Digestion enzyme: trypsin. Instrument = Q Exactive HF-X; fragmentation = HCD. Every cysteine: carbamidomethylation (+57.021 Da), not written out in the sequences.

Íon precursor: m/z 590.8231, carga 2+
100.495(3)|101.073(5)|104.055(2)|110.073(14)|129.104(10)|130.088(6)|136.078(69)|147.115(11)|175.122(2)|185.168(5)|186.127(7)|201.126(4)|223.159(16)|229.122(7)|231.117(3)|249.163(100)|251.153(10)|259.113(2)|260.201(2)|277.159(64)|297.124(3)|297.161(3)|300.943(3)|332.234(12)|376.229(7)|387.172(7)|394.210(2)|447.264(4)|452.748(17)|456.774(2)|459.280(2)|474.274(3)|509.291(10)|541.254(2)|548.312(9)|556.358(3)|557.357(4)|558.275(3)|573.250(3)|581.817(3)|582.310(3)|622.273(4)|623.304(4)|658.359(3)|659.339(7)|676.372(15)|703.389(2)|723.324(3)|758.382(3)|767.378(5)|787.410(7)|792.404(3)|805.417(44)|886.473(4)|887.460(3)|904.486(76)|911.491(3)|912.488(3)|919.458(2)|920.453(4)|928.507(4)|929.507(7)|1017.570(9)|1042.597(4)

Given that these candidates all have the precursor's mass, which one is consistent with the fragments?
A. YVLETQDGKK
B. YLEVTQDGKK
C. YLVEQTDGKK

Answer: C

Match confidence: very high, 99%
Fragment matches: 249.163 a2 | 904.486 y8 | 136.078 Y immonium | 277.159 b2 | 805.417 y7 | 452.748 y8(2+) | 676.372 y6 | 332.234 y3 | 147.115 y1 | 129.104 y1-H2O | 509.291 y9(2+) | 548.312 y5 | 1017.570 y9 | 787.410 y7-H2O | 186.127 internal GK | 229.122 internal VE | 376.229 b3 | 130.088 y1-NH3 | 101.073 Q immonium | 201.126 internal VE-CO | 886.473 y8-H2O | 447.264 y4 | 581.817 precursor-H2O(2+) | 582.310 precursor-NH3(2+) | 658.359 y6-H2O | 887.460 y8-NH3 | 394.210 y7-H2O(2+)